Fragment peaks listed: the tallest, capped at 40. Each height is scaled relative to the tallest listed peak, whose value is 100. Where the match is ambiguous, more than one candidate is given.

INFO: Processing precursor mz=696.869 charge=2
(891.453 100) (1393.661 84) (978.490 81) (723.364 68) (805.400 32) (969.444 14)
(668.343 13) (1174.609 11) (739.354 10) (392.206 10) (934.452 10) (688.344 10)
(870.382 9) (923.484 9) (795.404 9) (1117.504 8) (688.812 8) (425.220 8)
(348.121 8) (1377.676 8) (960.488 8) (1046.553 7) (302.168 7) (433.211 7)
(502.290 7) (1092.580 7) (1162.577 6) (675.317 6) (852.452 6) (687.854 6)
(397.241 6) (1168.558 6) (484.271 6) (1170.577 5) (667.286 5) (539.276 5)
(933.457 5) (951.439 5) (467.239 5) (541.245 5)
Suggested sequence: LSTISPAPSFGSTK, fairly confident
Monoisotopic mass: 1391.7296 Da | Precursor neutral mass: 1391.723 Da | Order taken from the database: L1-T3, P6-A7, P8-S9, F10-K14
Peak assignments: 302.17 = b3, 397.24 = b4-H2O, 484.27 = b5-H2O, 502.29 = b5, 539.28 = y5, 687.85 = precursor-H2O++, 723.36 = y7, 891.45 = y9, 960.49 = y10-H2O, 978.49 = y10, 1174.61 = y12-H2O

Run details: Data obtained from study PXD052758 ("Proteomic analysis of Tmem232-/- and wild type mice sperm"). The specimen is from Mus musculus. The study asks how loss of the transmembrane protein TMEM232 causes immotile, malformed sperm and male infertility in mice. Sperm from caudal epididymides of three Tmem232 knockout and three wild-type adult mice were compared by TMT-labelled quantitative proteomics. Conditions of this sample: material: sperm from caudal epididymis; time: 8 weeks old; multiplexed genotypes: Tmem232 knockout and wild type. The enzyme used for digestion was trypsin. Spectra from timsTOF Pro. Fragment peaks have been charge-reduced to 1+ wherever their charge could be determined.